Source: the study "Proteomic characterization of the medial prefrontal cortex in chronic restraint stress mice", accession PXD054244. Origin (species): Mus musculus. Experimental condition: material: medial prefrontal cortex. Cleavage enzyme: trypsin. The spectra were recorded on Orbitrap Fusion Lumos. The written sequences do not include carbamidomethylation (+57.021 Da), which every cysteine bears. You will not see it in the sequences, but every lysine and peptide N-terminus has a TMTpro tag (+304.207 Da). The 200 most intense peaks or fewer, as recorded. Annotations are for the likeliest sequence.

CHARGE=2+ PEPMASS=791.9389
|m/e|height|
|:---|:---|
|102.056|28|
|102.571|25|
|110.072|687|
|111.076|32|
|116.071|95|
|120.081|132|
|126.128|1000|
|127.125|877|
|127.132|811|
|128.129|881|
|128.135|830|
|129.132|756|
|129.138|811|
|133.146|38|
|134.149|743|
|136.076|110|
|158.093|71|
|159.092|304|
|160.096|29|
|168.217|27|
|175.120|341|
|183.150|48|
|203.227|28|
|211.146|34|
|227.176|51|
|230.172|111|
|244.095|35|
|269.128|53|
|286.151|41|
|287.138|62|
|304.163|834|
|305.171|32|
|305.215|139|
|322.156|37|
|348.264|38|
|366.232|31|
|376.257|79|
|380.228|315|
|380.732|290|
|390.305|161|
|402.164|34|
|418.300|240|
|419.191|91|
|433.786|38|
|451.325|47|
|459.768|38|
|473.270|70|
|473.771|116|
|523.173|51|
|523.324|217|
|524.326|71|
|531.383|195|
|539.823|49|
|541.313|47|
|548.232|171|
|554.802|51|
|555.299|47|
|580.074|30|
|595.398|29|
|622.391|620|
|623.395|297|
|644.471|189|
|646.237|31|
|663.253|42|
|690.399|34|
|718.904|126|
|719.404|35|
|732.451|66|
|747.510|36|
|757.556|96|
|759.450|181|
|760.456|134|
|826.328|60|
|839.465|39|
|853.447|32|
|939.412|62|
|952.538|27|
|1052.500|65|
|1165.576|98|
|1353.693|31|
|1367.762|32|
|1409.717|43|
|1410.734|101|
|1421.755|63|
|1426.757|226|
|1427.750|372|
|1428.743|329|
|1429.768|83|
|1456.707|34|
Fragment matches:
175.120: y1 +R
304.163: y2 +E
419.191: y3 +D
548.232: y4 +E
663.253: y5 +D
826.328: y6 +Y
939.412: y7 +L
1052.500: y8 +I
1165.576: y9 +I
418.300: b1 +I
531.383: b2 +I
644.471: b3 +I
757.556: b4 +L
158.093: y1-NH3
286.151: y2-H2O
287.138: y2-NH3
402.164: y3-NH3
646.237: y5-NH3
390.305: a1
523.173: int. YDED
102.056: immonium E
136.076: immonium Y
305.215: intact tag
126.128: reporter ion
127.125: reporter ion
127.132: reporter ion
128.129: reporter ion
128.135: reporter ion
129.132: reporter ion
129.138: reporter ion
133.146: reporter ion
134.149: reporter ion
Peptide matches:
1. IIILYDEDER - confident, 99%
Modifications: only the fixed ones; Molecular formula: C65[13C]7H116N14[15N]2O23; Calculated mass: 1581.8575 Da; Mass error: +3.6 ppm; Share of listed intensity explained: 61%; Backbone bonds with an ion: 9 of 9; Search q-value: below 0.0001; Protein match: Centrosomal protein of 41 kDa (Cep41, Q99NF3); Residues: 221-230; Order not fixed by the main ion series: none